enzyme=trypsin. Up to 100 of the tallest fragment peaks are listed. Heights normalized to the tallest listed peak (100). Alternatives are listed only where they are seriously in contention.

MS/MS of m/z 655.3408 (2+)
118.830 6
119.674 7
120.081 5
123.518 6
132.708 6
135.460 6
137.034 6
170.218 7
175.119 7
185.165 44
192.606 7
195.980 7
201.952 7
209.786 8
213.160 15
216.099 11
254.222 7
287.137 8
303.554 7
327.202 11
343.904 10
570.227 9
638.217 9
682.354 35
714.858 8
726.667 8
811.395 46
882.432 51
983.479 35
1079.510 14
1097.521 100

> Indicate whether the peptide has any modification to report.
Negative.

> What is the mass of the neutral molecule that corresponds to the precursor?
1308.667 Da, calculated as (m/z − 1.00728) × 2.

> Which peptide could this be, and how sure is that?
VINTAEGTYVSR [99%]

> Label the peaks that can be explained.
m/z 175.119: y1
m/z 185.165: a2
m/z 213.160: b2
m/z 216.099: internal NT
m/z 287.137: internal NTA
m/z 327.202: b3
m/z 682.354: y6
m/z 811.395: y7
m/z 882.432: y8
m/z 983.479: y9
m/z 1079.510: y10-H2O
m/z 1097.521: y10

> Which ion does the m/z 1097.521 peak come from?
m/z 1097.521 is due to y10, that is, the last 10 residues (NTAEGTYVSR), charge 1+.